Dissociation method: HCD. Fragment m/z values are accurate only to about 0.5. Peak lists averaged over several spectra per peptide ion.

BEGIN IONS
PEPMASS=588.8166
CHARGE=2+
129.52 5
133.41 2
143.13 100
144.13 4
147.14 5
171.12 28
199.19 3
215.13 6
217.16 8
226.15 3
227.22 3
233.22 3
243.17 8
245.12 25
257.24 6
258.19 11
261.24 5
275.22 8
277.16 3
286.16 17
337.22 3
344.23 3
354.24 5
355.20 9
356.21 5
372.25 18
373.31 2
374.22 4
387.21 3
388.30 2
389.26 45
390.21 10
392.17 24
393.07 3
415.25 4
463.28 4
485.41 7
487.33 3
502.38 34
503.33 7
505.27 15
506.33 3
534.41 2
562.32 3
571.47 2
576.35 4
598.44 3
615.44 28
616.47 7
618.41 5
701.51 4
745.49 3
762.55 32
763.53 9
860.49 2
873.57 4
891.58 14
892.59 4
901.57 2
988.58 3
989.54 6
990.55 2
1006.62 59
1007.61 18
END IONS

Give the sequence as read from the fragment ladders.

The uncharged mass of the precursor at m/z 588.8166 (2+) is 1175.619 Da.

Series: y; read from: C-terminus; start: water plus a proton (19.018):
y1 147.14: +128.12 = K/Q
y2 275.22: +128.08 = K/Q
y3 389.26: +114.04 = N
y4 502.38: +113.12 = L/I
y5 615.44: +113.06 = L/I
y6 762.55: +147.11 = F
y7 891.58: +129.03 = E
y8 1006.62: +115.04 = D
MH+ minus the last y ion: 170.01 = perhaps A + V, or G + L/I (order unknown)

b series, read from the N-terminus, beginning at a proton (1.007):
b2 171.12: +170.11 = perhaps A + V, or G + L/I (order unknown)
b3 286.16: +115.04 = D
b4 415.25: +129.09 = E
b5 562.32: +147.07 = F

These singly charged ions give only part of the sequence: [gap 170.11]DEFLLN(K/Q)(K/Q). Leu and Ile weigh the same, so both are written L.

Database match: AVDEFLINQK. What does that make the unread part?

170.11: AV, 170.106 by calculation
Peptide mass: 1175.619 Da (calculated).

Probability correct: 99%
Labelled peaks: 143.13 -> a2, 1006.62 -> y8, 389.26 -> y3, 502.38 -> y4, 762.55 -> y6, 615.44 -> y5, 171.12 -> b2, 1007.61 -> y8 M+1, 372.25 -> y3-NH3, 286.16 -> b3, 891.58 -> y7, 258.19 -> a3 or y2-NH3, 390.21 -> y3 M+1, 763.53 -> y6 M+1, 275.22 -> y2, 616.47 -> y5 M+1, 503.33 -> y4 M+1, 485.41 -> y4-NH3, 989.54 -> y8-NH3, 257.24 -> y2-H2O, 147.14 -> y1, 415.25 -> b4, 892.59 -> y7 M+1, 873.57 -> y7-H2O, 745.49 -> y6-NH3, 598.44 -> y5-NH3, 988.58 -> y8-H2O, 387.21 -> a4, 562.32 -> b5, 990.55 -> y8-NH3 M+1, 373.31 -> y3-NH3 M+1